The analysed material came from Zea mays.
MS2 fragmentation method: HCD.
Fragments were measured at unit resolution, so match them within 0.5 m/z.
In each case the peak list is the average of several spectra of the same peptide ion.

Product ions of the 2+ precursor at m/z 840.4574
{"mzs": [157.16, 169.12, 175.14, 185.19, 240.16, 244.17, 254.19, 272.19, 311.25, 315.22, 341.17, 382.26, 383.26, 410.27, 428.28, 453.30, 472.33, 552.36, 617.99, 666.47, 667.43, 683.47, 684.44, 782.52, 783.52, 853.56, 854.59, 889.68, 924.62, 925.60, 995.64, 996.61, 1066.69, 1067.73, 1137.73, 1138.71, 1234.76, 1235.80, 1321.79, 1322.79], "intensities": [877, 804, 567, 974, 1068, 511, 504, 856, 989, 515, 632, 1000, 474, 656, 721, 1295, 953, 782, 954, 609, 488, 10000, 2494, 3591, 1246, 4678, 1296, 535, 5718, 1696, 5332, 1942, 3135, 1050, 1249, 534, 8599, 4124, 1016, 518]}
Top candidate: LASSSPAAAAAVPNPISR 99%
Explained intensity: 88%
Identified fragments: a2 or y1-H2O at 157.16, y1 at 175.14, b2 at 185.19, b3-H2O at 254.19, b3 at 272.19, b4-H2O at 341.17, b5-H2O at 428.28, y4 at 472.33, y13(2+) at 617.99, y6-NH3 at 666.47, y6 at 683.47, y6+i at 684.44, y7 at 782.52, y7+i at 783.52, y8 at 853.56, y8+i at 854.59, y9 at 924.62, y9+i at 925.60, y10 at 995.64, y10+i at 996.61, y11 at 1066.69, y11+i at 1067.73, y12 at 1137.73, y12+i at 1138.71, y13 at 1234.76, y13+i at 1235.80, y14 at 1321.79, y14+i at 1322.79